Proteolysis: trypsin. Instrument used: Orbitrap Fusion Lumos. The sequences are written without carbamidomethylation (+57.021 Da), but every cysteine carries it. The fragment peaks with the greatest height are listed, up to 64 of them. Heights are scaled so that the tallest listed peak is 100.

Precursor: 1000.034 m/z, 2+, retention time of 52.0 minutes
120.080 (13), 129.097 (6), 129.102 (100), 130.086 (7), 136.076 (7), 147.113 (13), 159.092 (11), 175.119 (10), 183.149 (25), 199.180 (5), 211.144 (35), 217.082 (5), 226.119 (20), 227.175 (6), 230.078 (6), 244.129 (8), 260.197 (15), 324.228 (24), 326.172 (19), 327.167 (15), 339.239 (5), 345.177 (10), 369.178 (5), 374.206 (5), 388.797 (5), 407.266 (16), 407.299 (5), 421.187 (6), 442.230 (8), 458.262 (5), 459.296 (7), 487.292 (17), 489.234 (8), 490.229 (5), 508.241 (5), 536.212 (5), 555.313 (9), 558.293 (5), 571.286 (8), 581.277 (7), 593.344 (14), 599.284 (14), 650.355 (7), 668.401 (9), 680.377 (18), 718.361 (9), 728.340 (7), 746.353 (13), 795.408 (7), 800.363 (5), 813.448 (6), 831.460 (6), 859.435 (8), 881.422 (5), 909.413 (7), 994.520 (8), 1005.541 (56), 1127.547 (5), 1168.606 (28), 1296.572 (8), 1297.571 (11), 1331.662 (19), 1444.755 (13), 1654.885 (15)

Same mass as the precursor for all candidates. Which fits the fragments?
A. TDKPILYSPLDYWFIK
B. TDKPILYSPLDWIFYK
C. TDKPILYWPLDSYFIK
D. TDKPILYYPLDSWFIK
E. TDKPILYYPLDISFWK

TDKPILYYPLDSWFIK, listed as D. Match counts for b and y ions: 14 for A, 11 for B, 13 for C, 18 for D and 15 for E.

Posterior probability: 99%
Peak assignments:
imm. F	120.080
y1-H2O+	129.102
y1-NH3+	130.086
imm. Y	136.076
y1+	147.113
imm. W	159.092
int. PI-CO	183.149
int. IL-CO	199.180
int. PI	211.144
b2+	217.082
int. IL	227.175
int. DK	244.129
y2+	260.197
int. PIL	324.228
int. PLD	326.172
b3-H2O+	327.167
int. KPI	339.239
b3+	345.177
int. YPL	374.206
y3+	407.266
int. SWF	421.187
b4+	442.230
int. PILY	487.292
int. YPLD	489.234
int. DSWF	536.212
b5+	555.313
y4+	593.344
int. PLDSW	599.284
int. PILYY	650.355
b6+	668.401
y5+	680.377
int. PLDSWF	746.353
y6+	795.408
b7-H2O+	813.448
b7+	831.460
b8+	994.520
y8+	1005.541
y9+	1168.606
y10+	1331.662
y11+	1444.755
y13+	1654.885